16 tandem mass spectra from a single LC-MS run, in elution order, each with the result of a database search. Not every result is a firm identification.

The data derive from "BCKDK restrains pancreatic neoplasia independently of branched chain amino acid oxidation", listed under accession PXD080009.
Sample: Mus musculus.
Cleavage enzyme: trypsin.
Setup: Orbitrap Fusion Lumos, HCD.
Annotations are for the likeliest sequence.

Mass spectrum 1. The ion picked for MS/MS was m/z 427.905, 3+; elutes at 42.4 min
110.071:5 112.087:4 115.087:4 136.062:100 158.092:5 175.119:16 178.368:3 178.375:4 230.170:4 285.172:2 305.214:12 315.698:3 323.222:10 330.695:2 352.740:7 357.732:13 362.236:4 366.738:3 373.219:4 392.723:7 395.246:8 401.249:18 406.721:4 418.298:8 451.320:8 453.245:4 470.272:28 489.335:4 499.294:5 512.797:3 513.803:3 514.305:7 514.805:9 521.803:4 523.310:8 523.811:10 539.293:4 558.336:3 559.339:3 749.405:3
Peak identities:
- 175.119: y1
- 373.219: y3
- 470.272: y4
- 418.298: b1
- 489.335: b2
- 323.222: b3(2+)
- 406.721: b4(2+)
- 158.092: y1-NH3
- 453.245: y4-NH3
- 539.293: y5-H3PO4
- 357.732: b4-H3PO4(2+)
- 395.246: prec-H3PO4(3+)
- 112.087: immonium R-NH3
- 305.214: intact tag
Peptide: (tmtpro)-LARS(ph)PPTR, confident, 99%
Matched intensity: 34%
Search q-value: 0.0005
Protein match: Protein cordon-bleu (Cobl, Q5NBX1)
Neutral mass: 1280.693 Da

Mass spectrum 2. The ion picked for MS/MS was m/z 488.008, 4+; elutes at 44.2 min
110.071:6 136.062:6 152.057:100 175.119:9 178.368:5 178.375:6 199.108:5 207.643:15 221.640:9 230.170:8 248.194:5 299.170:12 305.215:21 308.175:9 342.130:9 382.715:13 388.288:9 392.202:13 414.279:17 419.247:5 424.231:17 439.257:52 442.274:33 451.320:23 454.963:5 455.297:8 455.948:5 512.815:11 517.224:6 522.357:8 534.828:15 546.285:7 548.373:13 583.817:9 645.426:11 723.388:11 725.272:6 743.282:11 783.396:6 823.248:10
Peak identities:
- 451.320: y1
- 548.373: y2
- 645.426: y3
- 583.817: y7(2+)
- 442.274: b1
- 221.640: b1(2+)
- 783.396: b4
- 392.202: b4(2+)
- 534.828: y7-H3PO4(2+)
- 414.279: a1
- 342.130: internal-PED
- 110.071: immonium H
- 305.215: intact tag
Peptide: (tmtpro)-HPEDPRTS(ph)PPK(tmtpro), probable, 85%; else (tmtpro)-HPEDPRT(ph)SPPK(tmtpro), unlikely, 10%
Matched intensity: 34%
Protein match: Uncharacterized protein C6orf132 homolog (Q91Z58)
Neutral mass: 1948.003 Da

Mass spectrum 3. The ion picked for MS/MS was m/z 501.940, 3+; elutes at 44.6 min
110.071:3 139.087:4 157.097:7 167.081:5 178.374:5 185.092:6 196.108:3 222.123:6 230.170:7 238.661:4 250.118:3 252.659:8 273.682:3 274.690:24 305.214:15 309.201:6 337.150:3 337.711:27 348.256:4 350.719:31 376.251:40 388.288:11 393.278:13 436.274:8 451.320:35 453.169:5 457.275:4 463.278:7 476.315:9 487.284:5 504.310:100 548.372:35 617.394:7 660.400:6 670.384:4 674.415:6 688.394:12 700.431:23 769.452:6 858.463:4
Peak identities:
- 451.320: y1
- 548.372: y2
- 274.690: y2(2+)
- 376.251: b1
- 504.310: b2
- 688.394: b4
- 617.394: y3-H3PO4
- 309.201: y3-H3PO4(2+)
- 487.284: b2-NH3
- 670.384: b4-H2O
- 858.463: b6-H3PO4
- 348.256: a1
- 476.315: a2
- 660.400: a4
- 157.097: internal-PS-CO
- 167.081: internal-PS-H2O
- 185.092: internal-PS
- 305.214: intact tag
Peptide: (tmtpro)-AQPSTS(ph)PK(tmtpro), confident, 98%
Matched intensity: 63%
Neutral mass: 1502.798 Da

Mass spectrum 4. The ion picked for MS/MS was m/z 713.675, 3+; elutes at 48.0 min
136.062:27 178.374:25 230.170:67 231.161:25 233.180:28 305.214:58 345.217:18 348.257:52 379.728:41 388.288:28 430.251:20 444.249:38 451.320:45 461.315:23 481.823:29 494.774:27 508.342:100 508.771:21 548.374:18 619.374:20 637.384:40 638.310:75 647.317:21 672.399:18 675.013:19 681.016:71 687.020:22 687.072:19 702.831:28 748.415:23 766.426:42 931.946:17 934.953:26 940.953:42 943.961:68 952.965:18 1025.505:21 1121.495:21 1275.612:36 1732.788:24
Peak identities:
- 451.320: y1
- 508.342: y2
- 637.384: y3
- 766.426: y4
- 1025.505: y7
- 461.315: b1
- 231.161: b1(2+)
- 345.217: b3(2+)
- 619.374: y3-H2O
- 748.415: y4-H2O
- 672.399: b3-NH3
- 379.728: b4-H3PO4(2+)
- 444.249: b5-H3PO4(2+)
- 508.771: b6-H3PO4(2+)
- 1275.612: b9-H3PO4
- 638.310: b9-H3PO4(2+)
- 702.831: b10-H3PO4(2+)
- 681.016: prec-H3PO4(3+)
- 305.214: intact tag
Peptide: (tmtpro)-RVES(ph)EESGDEEGK(tmtpro), confident, 99%
Matched intensity: 55%
Protein match: Protein phosphatase 1 regulatory subunit 7 (Ppp1r7, Q3UM45)
Neutral mass: 2138.003 Da

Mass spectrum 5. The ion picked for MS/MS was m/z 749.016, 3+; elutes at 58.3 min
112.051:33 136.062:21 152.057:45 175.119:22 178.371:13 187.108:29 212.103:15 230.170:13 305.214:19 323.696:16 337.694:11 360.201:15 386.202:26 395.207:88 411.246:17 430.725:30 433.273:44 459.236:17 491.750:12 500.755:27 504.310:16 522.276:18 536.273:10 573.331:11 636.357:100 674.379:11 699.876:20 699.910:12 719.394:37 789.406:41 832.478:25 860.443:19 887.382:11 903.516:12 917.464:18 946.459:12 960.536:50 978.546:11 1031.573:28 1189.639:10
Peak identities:
- 175.119: y1
- 411.246: y3
- 636.357: y5
- 433.273: b1
- 504.310: b2
- 887.382: b5
- 522.276: y4-NH3
- 719.394: y6-H3PO4
- 360.201: y6-H3PO4(2+)
- 832.478: y7-H3PO4
- 903.516: y8-H3PO4
- 960.536: y9-H3PO4
- 1031.573: y10-H3PO4
- 1189.639: y12-H3PO4
- 573.331: b3-H3PO4
- 674.379: b4-H3PO4
- 789.406: b5-H3PO4
- 860.443: b6-H3PO4
- 917.464: b7-H3PO4
- 305.214: intact tag
Peptide: (tmtpro)-QAS(ph)TDAGTAGALT(ph)PQHVR, likely, 75%; else (tmtpro)-QAST(ph)DAGTAGALT(ph)PQHVR, unlikely, 20%
Protein match: Transcriptional coactivator YAP1 (Yap1, P46938)
Neutral mass: 2244.026 Da

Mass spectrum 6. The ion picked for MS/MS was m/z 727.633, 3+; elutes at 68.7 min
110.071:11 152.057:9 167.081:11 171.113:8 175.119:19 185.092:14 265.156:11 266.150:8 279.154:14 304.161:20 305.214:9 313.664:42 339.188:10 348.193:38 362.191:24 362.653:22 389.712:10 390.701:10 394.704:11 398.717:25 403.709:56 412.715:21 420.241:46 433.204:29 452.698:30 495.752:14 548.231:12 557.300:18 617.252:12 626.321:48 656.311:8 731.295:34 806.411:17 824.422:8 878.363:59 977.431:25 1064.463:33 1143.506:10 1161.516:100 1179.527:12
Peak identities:
- 175.119: y1
- 304.161: y2
- 433.204: y3
- 548.231: y4
- 420.241: b1
- 557.300: b2
- 279.154: b2(2+)
- 362.653: b3(2+)
- 617.252: y5-H3PO4
- 731.295: y6-H3PO4
- 878.363: y7-H3PO4
- 977.431: y8-H3PO4
- 1064.463: y9-H3PO4
- 1161.516: y10-H3PO4
- 626.321: b3-H3PO4
- 313.664: b3-H3PO4(2+)
- 362.191: b4-H3PO4(2+)
- 824.422: b5-H3PO4
- 412.715: b5-H3PO4(2+)
- 452.698: b5-H2O(2+)
- 167.081: internal-PS-H2O
- 185.092: internal-PS
- 110.071: immonium H
- 305.214: intact tag
Peptide: (tmtpro)-DHS(ph)PTPSVFNS(ph)DEER, confident, 99%
Matched intensity: 72%
Protein match: Pre-mRNA 3'-end-processing factor FIP1 (Fip1l1, Q9D824)
Neutral mass: 2179.877 Da

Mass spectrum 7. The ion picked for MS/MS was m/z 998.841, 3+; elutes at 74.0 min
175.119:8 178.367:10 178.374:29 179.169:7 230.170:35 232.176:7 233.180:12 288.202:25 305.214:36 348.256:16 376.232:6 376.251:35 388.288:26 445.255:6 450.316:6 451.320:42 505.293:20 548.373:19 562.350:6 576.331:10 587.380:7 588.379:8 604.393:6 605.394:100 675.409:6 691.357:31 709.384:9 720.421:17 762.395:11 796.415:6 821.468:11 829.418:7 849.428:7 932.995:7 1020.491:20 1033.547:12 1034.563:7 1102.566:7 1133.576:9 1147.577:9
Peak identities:
- 451.320: y1
- 548.373: y2
- 605.394: y3
- 376.251: b1
- 505.293: b2
- 576.331: b3
- 691.357: b4
- 762.395: b5
- 849.428: b6
- 1020.491: b8
- 1133.576: b9
- 587.380: y3-H2O
- 932.995: b13-H3PO4(2+)
- 348.256: a1
- 562.350: internal-K(tmtpro)E
- 305.214: intact tag
Peptide: (tmtpro)-AEADASGNLTK(tmtpro)ES(ph)PDTNGPK(tmtpro), probable, 85%; else (tmtpro)-AEADASGNLT(ph)K(tmtpro)ESPDTNGPK(tmtpro), unlikely, 10%; else (tmtpro)-AEADASGNLTK(tmtpro)ESPDT(ph)NGPK(tmtpro), unlikely, 5%
Matched intensity: 57%
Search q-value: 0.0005
Protein match: A-kinase anchor protein 12 (Akap12, Q9WTQ5)
Neutral mass: 2993.501 Da

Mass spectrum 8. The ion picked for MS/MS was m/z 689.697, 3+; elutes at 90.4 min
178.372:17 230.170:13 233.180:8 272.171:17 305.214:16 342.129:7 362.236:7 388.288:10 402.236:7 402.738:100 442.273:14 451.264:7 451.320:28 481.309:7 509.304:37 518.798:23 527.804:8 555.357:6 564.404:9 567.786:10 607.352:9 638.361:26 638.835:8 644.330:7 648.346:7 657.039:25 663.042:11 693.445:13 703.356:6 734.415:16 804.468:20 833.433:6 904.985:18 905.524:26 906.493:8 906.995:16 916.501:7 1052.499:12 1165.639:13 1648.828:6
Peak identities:
- 451.320: y1
- 564.404: y2
- 693.445: y3
- 905.524: y5
- 1165.639: y7
- 607.352: b2-NH3
- 804.468: b4-H3PO4
- 402.738: b4-H3PO4(2+)
- 451.264: b5-H3PO4(2+)
- 638.835: b8-H3PO4(2+)
- 703.356: b9-H3PO4(2+)
- 657.039: prec-H3PO4(3+)
- 342.129: internal-PDE
- 305.214: intact tag
Peptide: (tmtpro)-RYPT(ph)PYPDELK(tmtpro), confident, 99%
Matched intensity: 47%
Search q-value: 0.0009
Protein match: Erbin (Erbin, Q80TH2)
Neutral mass: 2066.069 Da

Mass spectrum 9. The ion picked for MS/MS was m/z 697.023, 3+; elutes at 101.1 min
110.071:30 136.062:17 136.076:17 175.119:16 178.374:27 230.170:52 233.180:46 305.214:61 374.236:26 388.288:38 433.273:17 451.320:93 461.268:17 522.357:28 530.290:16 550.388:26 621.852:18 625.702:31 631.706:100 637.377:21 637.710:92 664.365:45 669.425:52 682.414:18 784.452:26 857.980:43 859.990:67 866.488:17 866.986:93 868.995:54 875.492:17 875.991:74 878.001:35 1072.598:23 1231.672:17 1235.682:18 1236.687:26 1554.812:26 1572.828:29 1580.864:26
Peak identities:
- 451.320: y1
- 522.357: y2
- 669.425: y3
- 784.452: y4
- 682.414: y6(2+)
- 461.268: b2-H3PO4
- 664.365: prec-H3PO4(3+)
- 305.214: intact tag
Peptide: (tmtpro)-S(ph)SS(ph)FK(tmtpro)DFAK(tmtpro), likely, 80%; else (tmtpro)-SS(ph)S(ph)FK(tmtpro)DFAK(tmtpro), unlikely, 15%
Protein match: SAM and SH3 domain-containing protein 3 (Sash3, Q8K352)
Neutral mass: 2088.047 Da

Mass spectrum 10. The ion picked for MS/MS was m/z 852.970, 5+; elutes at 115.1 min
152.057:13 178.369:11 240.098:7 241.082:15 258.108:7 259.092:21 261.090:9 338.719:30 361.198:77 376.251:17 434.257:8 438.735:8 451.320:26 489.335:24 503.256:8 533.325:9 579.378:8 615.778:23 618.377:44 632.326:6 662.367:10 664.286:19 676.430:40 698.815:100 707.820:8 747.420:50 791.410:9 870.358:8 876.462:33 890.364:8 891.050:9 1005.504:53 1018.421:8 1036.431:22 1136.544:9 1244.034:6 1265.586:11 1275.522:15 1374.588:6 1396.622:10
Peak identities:
- 361.198: y2
- 632.326: y4
- 615.778: y9(2+)
- 376.251: b1
- 489.335: b2
- 618.377: b3
- 747.420: b4
- 876.462: b5
- 1005.504: b6
- 1136.544: b7
- 1265.586: b8
- 1396.622: y11-H3PO4
- 698.815: y11-H3PO4(2+)
- 1018.421: y16-H3PO4(2+)
- 240.098: internal-EQ-H2O
- 241.082: internal-EE-H2O
- 258.108: internal-EQ
- 259.092: internal-EE
- 261.090: internal-EM
Peptide: (tmtpro)-ALEEEEMEQVGQAEHLEEEHDPS(ph)PEEQDRDWR, probable, 90%
Matched intensity: 65%
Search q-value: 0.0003
Protein match: Golgi integral membrane protein 4 (Golim4, Q8BXA1)
Neutral mass: 4259.814 Da

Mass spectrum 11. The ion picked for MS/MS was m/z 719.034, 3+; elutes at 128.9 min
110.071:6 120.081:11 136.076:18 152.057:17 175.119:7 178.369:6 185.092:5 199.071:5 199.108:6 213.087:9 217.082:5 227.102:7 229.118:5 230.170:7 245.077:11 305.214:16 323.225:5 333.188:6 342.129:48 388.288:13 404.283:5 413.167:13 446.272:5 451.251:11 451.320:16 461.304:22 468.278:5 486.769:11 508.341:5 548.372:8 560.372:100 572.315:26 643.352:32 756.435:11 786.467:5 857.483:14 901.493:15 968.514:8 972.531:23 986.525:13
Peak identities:
- 175.119: y1
- 333.188: y3
- 446.272: y4
- 461.304: b2
- 560.372: b3
- 786.467: b5
- 901.493: b6
- 972.531: b7
- 572.315: y6-H3PO4
- 643.352: y7-H3PO4
- 756.435: y8-H3PO4
- 857.483: y9-H3PO4
- 986.525: y10-H3PO4
- 199.108: internal-PE-CO
- 217.082: internal-ED-CO
- 227.102: internal-PE
- 229.118: internal-VE
- 245.077: internal-ED
- 342.129: internal-PED
- 413.167: internal-PEDA
- 305.214: intact tag
Peptide: (tmtpro)-GVVPEDAVETLAGS(ph)LGTR, confident, 98%
Matched intensity: 70%
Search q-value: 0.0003
Protein match: Calpastatin (Cast, P51125)
Neutral mass: 2154.080 Da

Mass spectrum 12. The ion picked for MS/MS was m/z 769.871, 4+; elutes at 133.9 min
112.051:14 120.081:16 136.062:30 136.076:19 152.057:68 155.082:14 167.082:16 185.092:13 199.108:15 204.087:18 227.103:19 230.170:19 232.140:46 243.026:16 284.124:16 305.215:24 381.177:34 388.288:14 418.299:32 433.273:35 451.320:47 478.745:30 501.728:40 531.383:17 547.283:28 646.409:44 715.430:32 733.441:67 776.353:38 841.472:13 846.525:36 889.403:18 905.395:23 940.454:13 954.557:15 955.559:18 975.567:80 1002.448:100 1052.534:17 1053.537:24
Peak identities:
- 232.140: y2
- 547.283: y5
- 776.353: y7
- 905.395: y8
- 1002.448: y9
- 501.728: y9(2+)
- 418.299: b1
- 531.383: b2
- 646.409: b3
- 733.441: b4
- 846.525: b5
- 975.567: b6
- 715.430: b4-H2O
- 155.082: internal-PG
- 199.108: internal-EP-CO
- 227.103: internal-EP
- 284.124: internal-PGE
- 381.177: internal-EPPG
- 305.215: intact tag
Peptide: (tmtpro)-LLDSLEPPGEPGPS(ph)TSIPENDTVDGR, unlikely, 35%; else (tmtpro)-LLDSLEPPGEPGPSTS(ph)IPENDTVDGR, unlikely, 35%; else (tmtpro)-LLDSLEPPGEPGPST(ph)SIPENDTVDGR, unlikely, 20%
Protein match: TFG protein (Tfg, Q9Z1A1)
Neutral mass: 3075.455 Da

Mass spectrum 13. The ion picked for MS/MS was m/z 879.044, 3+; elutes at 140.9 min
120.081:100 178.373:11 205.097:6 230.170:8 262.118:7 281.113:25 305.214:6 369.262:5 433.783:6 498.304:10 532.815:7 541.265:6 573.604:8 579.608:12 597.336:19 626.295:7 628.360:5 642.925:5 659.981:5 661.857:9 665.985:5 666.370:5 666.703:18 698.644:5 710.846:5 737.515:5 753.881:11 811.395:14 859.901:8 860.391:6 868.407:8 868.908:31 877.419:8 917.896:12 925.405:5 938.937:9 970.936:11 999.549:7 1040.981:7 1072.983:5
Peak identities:
- 737.515: b1
- 369.262: b1(2+)
- 433.783: b2(2+)
- 498.304: b3(2+)
- 120.081: immonium F
- 305.214: intact tag
Peptide: (tmtpro)-K(tmtpro)EEEDDY(ph)EAASDFY(ph)R, unlikely, 35%; else (tmtpro)-K(tmtpro)EEEDDY(ph)EAAS(ph)DFYR, unlikely, 15%; else (tmtpro)-K(tmtpro)EEEDDYEAAS(ph)DFY(ph)R, unlikely, 5%
Neutral mass: 2634.110 Da

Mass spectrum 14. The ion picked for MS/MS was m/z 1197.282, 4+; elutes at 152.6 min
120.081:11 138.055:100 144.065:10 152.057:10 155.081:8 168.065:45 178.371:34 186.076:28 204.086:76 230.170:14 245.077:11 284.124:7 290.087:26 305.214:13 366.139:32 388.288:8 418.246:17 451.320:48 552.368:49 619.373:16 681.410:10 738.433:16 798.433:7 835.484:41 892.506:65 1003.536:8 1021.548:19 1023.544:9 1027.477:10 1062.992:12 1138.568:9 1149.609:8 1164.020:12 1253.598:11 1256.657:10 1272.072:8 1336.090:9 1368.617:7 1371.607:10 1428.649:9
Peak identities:
- 451.320: y1
- 552.368: y2
- 681.410: y3
- 738.433: y4
- 835.484: y5
- 418.246: y5(2+)
- 892.506: y6
- 1021.548: y7
- 1149.609: y8
- 619.373: b3
- 1023.544: b6
- 1138.568: b7
- 1253.598: b8
- 1368.617: b9
- 1003.536: y7-H2O
- 155.081: internal-GP
- 245.077: internal-ED
- 284.124: internal-EGP
- 120.081: immonium F
- 305.214: intact tag
Peptide: (tmtpro)-SLNFQEDDDTS(ph)RETFASDTNEALAS(ph)LDEAQEGPGETK(tmtpro), unlikely, 15%; else (tmtpro)-SLNFQEDDDTSRETFAS(ph)DTNEALAS(ph)LDEAQEGPGETK(tmtpro), unlikely, 10%; else (tmtpro)-SLNFQEDDDTS(ph)RETFAS(ph)DTNEALASLDEAQEGPGETK(tmtpro), unlikely, 10%; else (tmtpro)-SLNFQEDDDTSRET(ph)FASDTNEALAS(ph)LDEAQEGPGETK(tmtpro), unlikely, 5%
Neutral mass: 4785.099 Da

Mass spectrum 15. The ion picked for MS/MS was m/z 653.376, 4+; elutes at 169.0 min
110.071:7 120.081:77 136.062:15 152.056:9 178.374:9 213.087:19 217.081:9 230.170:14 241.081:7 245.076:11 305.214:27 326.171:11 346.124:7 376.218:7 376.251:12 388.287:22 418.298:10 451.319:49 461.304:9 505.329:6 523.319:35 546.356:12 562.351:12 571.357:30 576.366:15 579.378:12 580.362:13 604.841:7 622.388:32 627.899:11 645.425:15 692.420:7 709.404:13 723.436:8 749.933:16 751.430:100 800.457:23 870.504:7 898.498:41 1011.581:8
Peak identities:
- 451.319: y1
- 580.362: y2
- 709.404: y3
- 571.357: y4(2+)
- 627.899: y5(2+)
- 692.420: y6(2+)
- 749.933: y7(2+)
- 800.457: y8(2+)
- 376.251: b1
- 523.319: b2
- 622.388: b3
- 751.430: b4
- 898.498: b5
- 1011.581: b6
- 562.351: y2-H2O
- 723.436: a4
- 870.504: a5
- 217.081: internal-TD
- 245.076: internal-DE
- 346.124: internal-TDE
- 120.081: immonium F
- 305.214: intact tag
Peptide: (tmtpro)-AFVEFLTDEIK(tmtpro)EEK(tmtpro), confident, 99%
Matched intensity: 72%
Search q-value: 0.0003
Protein match: Complement component 1 Q subcomponent-binding protein, mitochondrial (C1qbp, O35658)
Neutral mass: 2609.475 Da

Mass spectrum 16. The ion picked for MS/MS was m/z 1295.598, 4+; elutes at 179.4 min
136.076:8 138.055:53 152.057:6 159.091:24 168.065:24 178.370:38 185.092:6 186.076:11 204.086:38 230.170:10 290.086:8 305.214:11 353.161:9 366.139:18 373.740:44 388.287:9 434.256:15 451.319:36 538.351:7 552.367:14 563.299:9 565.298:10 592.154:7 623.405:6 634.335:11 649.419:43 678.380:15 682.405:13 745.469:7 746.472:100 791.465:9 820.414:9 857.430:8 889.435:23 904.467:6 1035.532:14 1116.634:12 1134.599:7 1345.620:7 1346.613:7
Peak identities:
- 451.319: y1
- 552.367: y2
- 649.419: y3
- 746.472: y4
- 373.740: y4(2+)
- 1116.634: y7
- 434.256: b1
- 563.299: b2
- 634.335: b3
- 820.414: b4
- 889.435: b5-H3PO4
- 185.092: internal-PS
- 159.091: immonium W
- 305.214: intact tag
Peptide: (tmtpro)-EEAWS(ph)PGPLDSEDQQMASHENPVDILIMDDDDVPSWPPTK(tmtpro), probable, 85%
Matched intensity: 50%
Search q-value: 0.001
Neutral mass: 5178.363 Da